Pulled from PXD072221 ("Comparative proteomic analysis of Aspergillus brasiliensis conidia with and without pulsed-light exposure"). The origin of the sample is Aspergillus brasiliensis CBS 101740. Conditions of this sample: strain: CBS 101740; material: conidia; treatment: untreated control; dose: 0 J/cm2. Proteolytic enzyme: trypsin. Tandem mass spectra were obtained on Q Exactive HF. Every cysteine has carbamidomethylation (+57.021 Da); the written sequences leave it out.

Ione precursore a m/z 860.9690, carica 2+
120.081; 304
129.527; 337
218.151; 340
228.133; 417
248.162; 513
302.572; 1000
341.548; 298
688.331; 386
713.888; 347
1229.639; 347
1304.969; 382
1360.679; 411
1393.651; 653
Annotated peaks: 248.162: y2 +TK, 1229.639: b11, 1360.679: b12 +M
Best candidate: SRPVYISLPTDMITK, uncertain
Neutral mass: 1719.923 Da